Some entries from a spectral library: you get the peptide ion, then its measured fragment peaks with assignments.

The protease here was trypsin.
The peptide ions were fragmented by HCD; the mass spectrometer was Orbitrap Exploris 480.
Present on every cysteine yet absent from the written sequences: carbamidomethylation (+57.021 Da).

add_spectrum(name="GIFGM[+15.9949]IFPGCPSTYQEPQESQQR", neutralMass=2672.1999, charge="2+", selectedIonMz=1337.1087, peak_list=[
    (148.597,7),
    (148.634,10),
    (175.118,11,"y1"),
    (299.171,9),
    (352.131,10,"int(FGM[+15.9949])"),
    (431.235,7,"y3"),
    (465.214,11,"int(IFGM[+15.9949])"),
    (494.240,8,"a5"),
    (518.267,16,"y4"),
    (522.236,21,"b5"),
    (571.324,18,"b6-64"),
    (607.324,20,"a6"),
    (612.284,8),
    (635.320,26,"b6"),
    (669.305,15),
    (718.391,26,"b7-64"),
    (737.372,8),
    (754.392,23,"a7"),
    (782.387,33,"b7"),
    (829.917,7),
    (872.420,78,"y7"),
    (946.414,34,"y16^2+"),
    (1001.461,20,"y8"),
    (1019.950,24,"y17^2+"),
    (1020.437,27),
    (1096.492,26,"b10"),
    (1129.522,14,"y9"),
    (1176.599,9),
    (1205.610,17),
    (1292.584,15,"y10"),
    (1331.328,10),
    (1331.669,23),
    (1332.010,20),
    (1332.344,16),
    (1393.636,7,"y11"),
    (1577.717,63,"y13"),
    (1737.750,7,"y14"),
    (1794.771,7,"y15"),
    (1891.822,100,"y16"),
    (2038.886,18,"y17")
])
Confidence: 0.99

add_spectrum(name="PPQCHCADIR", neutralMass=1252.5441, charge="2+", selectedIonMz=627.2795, peak_list=[
    (101.071,2,"Q immonium"),
    (107.374,2),
    (110.071,2,"H immonium"),
    (115.086,2),
    (126.055,4),
    (129.102,5),
    (175.119,10,"y1"),
    (195.112,2,"b2"),
    (226.118,5,"int(PQ)"),
    (271.175,2,"y2-17"),
    (288.202,100,"y2"),
    (323.171,3,"b3"),
    (386.140,2),
    (466.196,2,"y7^2+"),
    (474.266,2,"y4"),
    (483.201,3,"b4"),
    (483.679,4,"b8^2+"),
    (484.167,2),
    (521.220,4,"y8-18^2+"),
    (521.714,7,"y8-17^2+"),
    (530.225,3,"y8^2+"),
    (561.232,3),
    (578.751,51,"y9^2+"),
    (581.773,3),
    (618.273,2,"parent-18^2+"),
    (618.766,4,"parent-17^2+"),
    (620.259,3,"b5"),
    (634.296,6,"y5"),
    (644.190,2),
    (754.238,2),
    (755.223,3),
    (771.355,8,"y6"),
    (851.320,2,"b7"),
    (869.302,15),
    (931.385,13,"y7"),
    (966.353,61,"b8"),
    (1042.419,2,"y8-17"),
    (1059.443,8,"y8"),
    (1079.436,2,"b9"),
    (1156.497,9,"y9")
])
Confidence: 0.99

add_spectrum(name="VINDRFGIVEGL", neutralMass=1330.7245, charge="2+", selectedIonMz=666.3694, peak_list=[
    (101.071,18),
    (102.055,32,"E immonium"),
    (110.071,12),
    (120.081,26,"F immonium"),
    (129.102,40),
    (132.102,55,"y1"),
    (136.075,27),
    (143.118,23),
    (159.092,10),
    (159.112,14),
    (175.118,17),
    (185.164,72,"a2"),
    (189.123,57,"y2"),
    (201.123,19,"int(VE-28)"),
    (213.159,25,"b2"),
    (229.118,32,"int(VE)"),
    (254.149,9),
    (286.138,11,"int(VEG)"),
    (300.155,33,"y3-18"),
    (318.165,17,"y3"),
    (444.260,13),
    (504.280,10),
    (575.315,18),
    (598.330,12,"b5"),
    (658.353,10),
    (738.377,35),
    (802.416,36,"b7"),
    (850.480,11),
    (851.465,12),
    (874.459,15),
    (887.509,23,"a8"),
    (915.503,100,"b8"),
    (931.462,29),
    (986.579,33,"a9"),
    (988.482,14),
    (1005.539,10,"y9"),
    (1014.570,95,"b9"),
    (1119.576,69,"y10"),
    (1143.613,51,"b10"),
    (1200.638,20,"b11")
])
Confidence: 0.99

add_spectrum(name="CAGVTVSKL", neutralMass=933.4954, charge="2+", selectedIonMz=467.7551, peak_list=[
    (102.055,14),
    (110.071,12),
    (120.081,97),
    (129.102,100),
    (133.043,49,"a1"),
    (136.076,17),
    (141.066,12),
    (147.113,11),
    (165.102,8),
    (175.119,34),
    (204.080,56,"a2"),
    (216.134,25),
    (232.074,25,"b2"),
    (233.164,16),
    (241.081,22),
    (246.127,24),
    (260.196,15,"y2"),
    (261.159,10),
    (274.122,10),
    (289.096,24,"b3"),
    (296.106,11),
    (347.228,20,"y3"),
    (355.123,28),
    (389.146,9),
    (458.770,33),
    (472.750,8),
    (506.244,10),
    (506.747,13),
    (507.244,20),
    (520.778,24),
    (521.275,29),
    (547.344,26,"y5"),
    (560.296,41),
    (562.294,16),
    (580.782,11),
    (688.395,9),
    (703.434,35,"y7"),
    (774.473,9,"y8"),
    (777.463,9),
    (852.460,10)
])
Confidence: 0.99